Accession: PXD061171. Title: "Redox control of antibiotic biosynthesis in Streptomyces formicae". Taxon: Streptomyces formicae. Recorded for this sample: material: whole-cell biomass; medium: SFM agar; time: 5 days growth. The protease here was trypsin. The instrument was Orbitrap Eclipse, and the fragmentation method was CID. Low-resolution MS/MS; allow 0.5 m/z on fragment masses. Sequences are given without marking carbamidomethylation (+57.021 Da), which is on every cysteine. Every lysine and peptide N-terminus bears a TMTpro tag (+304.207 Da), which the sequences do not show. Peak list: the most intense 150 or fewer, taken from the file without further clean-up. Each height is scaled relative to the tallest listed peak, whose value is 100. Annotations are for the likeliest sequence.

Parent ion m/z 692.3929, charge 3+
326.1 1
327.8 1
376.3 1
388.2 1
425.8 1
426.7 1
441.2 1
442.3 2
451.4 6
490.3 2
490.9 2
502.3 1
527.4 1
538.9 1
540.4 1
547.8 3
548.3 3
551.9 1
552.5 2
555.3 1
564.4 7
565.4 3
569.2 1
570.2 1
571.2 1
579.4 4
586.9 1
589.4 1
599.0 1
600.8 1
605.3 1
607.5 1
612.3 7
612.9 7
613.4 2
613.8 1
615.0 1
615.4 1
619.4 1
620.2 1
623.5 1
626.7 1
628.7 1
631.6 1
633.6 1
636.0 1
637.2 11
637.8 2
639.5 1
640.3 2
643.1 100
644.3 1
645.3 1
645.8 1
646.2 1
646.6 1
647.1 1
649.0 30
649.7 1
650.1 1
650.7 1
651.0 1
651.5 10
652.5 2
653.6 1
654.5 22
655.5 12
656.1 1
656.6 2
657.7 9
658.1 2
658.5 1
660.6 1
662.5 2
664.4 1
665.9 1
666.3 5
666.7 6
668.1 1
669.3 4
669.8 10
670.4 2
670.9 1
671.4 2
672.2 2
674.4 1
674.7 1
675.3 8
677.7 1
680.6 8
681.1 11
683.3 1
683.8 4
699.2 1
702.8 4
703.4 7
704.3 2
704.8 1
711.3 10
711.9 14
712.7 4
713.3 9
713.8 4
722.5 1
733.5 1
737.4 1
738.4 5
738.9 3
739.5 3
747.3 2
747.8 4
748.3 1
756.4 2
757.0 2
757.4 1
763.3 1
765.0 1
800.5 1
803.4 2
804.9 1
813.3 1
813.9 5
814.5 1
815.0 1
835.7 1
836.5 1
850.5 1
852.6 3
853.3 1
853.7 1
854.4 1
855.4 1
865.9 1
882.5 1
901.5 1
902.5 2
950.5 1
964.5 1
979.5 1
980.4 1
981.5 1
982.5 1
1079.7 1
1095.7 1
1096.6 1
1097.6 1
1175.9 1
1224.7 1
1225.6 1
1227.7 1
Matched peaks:
547.8: b7++
564.4: y2
565.4: y2 M+1
612.3: b8++
643.1: b12-H2O+++ or b12-NH3+++
649.0: b12+++
651.5: y3
652.5: y3 M+1
654.5: b3
655.5: b3 M+1
669.8: b9++
711.3: y10++
713.3: b10++
738.4: y4
756.4: b11++
852.6: y5
Suggested sequence: HLVPVEDENSSKL
Probability correct: 99%
Theoretical neutral mass: 2074.1556 Da
Share of listed intensity explained: 48%
Bonds covered: 7 of 12
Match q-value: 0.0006
Specificity: one end was not made by the enzyme